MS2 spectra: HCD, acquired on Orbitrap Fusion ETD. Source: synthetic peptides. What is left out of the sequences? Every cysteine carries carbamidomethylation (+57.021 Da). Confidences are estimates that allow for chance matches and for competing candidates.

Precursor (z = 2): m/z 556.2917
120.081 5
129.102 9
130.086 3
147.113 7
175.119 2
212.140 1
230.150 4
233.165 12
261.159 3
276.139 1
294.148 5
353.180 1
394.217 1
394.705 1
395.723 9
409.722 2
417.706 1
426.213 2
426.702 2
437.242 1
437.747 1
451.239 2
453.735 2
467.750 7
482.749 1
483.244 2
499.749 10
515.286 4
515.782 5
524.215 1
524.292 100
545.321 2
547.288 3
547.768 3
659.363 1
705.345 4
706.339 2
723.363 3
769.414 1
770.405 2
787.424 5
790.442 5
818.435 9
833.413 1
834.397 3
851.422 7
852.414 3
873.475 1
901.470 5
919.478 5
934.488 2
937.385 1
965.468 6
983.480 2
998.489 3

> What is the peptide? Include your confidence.
LFQRCLM(ox)K
Confidence: very high
Could also be: none in contention

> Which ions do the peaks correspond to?
147.113 y1 | 294.148 y2 | 723.363 y5 | 851.422 y6 | 426.213 y6^2 | 998.489 y7 | 499.749 y7^2 | 261.159 b2 | 545.321 b4 | 705.345 b5 | 353.180 b5^2 | 818.435 b6 | 409.722 b6^2 | 965.468 b7 | 483.244 b7^2 | 129.102 y1-H2O | 130.086 y1-NH3 | 230.150 y2-CH4SO | 276.139 y2-H2O | 659.363 y5-CH4SO | 706.339 y5-NH3 | 787.424 y6-CH4SO | 834.397 y6-NH3 | 394.217 y6-CH4SO^2 | 417.706 y6-NH3^2 | 934.488 y7-CH4SO | 467.750 y7-CH4SO^2 | 901.470 b7-CH4SO | 233.165 a2 | 790.442 a6 | 524.292 precursor-CH4SO^2 | 547.288 precursor-H2O^2 | 120.081 imm. F

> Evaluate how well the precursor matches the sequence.
The computed m/z is 556.2912; the error is therefore +0.9 ppm.